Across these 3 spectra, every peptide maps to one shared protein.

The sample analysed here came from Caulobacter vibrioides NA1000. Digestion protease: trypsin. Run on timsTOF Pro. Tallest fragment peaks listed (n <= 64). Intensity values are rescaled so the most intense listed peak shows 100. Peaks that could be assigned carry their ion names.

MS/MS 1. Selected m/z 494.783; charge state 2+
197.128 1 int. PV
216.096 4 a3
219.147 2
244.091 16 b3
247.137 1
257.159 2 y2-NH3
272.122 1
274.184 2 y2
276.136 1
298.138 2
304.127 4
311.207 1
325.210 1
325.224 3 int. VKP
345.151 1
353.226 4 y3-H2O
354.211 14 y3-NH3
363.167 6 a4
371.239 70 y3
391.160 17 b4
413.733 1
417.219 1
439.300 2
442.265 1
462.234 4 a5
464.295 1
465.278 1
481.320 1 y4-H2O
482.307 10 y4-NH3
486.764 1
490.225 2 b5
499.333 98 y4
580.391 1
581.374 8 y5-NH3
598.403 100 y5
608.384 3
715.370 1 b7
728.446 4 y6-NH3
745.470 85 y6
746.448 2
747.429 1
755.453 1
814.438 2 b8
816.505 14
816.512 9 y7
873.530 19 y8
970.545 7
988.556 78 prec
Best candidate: DGAFVKPVR, 0.99

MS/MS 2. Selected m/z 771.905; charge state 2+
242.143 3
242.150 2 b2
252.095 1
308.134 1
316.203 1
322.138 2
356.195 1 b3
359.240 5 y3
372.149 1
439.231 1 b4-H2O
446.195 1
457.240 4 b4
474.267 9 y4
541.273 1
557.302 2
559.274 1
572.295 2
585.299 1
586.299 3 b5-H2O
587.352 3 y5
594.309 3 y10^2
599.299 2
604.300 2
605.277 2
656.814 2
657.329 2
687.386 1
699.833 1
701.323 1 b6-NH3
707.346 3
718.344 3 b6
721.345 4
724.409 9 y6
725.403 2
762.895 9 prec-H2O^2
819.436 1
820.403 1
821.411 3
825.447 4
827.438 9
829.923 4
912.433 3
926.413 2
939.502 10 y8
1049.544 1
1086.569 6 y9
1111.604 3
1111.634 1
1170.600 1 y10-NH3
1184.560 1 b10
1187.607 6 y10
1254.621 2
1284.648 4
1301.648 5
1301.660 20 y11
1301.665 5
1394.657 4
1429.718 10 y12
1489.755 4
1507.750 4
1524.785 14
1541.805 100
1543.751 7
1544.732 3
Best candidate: LQNTFNTHLDIAR, 0.99

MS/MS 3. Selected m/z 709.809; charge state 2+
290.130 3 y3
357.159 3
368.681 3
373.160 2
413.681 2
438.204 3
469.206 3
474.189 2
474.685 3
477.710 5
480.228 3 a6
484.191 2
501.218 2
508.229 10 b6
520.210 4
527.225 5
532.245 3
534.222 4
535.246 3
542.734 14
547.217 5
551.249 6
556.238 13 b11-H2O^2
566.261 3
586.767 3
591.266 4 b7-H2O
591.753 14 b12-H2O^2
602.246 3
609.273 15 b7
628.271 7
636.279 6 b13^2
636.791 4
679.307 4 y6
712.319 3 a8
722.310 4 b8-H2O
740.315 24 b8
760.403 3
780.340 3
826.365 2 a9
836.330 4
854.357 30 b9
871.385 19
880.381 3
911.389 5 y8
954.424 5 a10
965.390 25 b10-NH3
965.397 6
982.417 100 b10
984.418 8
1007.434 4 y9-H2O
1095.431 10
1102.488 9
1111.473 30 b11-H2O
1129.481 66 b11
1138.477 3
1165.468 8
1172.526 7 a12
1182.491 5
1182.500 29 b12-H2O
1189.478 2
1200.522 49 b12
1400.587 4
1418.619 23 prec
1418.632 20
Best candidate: AGGHANTMNQFAAE, 0.99

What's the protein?
Isocitrate lyase (CCNA_01841, A0A0H3C983).

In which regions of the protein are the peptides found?
LQNTFNTHLDIAR (37-49), DGAFVKPVR (312-320), AGGHANTMNQFAAE (526-539).

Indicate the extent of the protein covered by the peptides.
7%, that is 36 of 539 residues.